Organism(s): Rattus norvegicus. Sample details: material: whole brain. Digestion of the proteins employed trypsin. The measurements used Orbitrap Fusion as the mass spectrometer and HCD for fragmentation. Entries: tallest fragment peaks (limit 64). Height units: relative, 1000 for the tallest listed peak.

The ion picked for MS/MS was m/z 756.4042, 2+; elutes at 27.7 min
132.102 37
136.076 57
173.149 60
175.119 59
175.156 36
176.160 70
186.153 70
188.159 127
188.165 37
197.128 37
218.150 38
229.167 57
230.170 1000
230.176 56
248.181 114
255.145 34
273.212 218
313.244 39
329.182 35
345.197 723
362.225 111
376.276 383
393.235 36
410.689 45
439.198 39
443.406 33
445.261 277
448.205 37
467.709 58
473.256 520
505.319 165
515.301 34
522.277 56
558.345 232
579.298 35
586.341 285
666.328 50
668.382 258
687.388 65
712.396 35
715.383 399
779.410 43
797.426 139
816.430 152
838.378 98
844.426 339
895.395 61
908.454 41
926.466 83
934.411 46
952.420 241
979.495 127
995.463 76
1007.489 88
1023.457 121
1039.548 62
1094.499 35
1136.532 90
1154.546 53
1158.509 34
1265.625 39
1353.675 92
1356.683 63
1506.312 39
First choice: [TMT6plex]-DQLEEYEK[TMT6plex]
Match probability: 99%
Elemental formula: C61[13C]8H108N12[15N]2O23 | Theoretical neutral mass: 1510.7921 Da | Mass error: +1.2 ppm | Share of listed intensity explained: 67% | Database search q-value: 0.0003 | Measured neutral mass: 1510.794 Da
Assigned peaks: 230.170 intact tag | 345.197 b(1) | 473.256 b(2) | 715.383 b(4) | 376.276 y(1) | 844.426 b(5) | 586.341 b(3) | 445.261 a(2) | 668.382 y(3) | 558.345 a(3) | 505.319 y(2) | 816.430 a(5) | 797.426 y(4) | 979.495 a(6) | 1136.532 b(7) | 1007.489 b(6) | 926.466 y(5) | 687.388 a(4) | 1039.548 y(6) | 136.076 immonium Y | 779.410 y(4)-H2O | 908.454 y(5)-H2O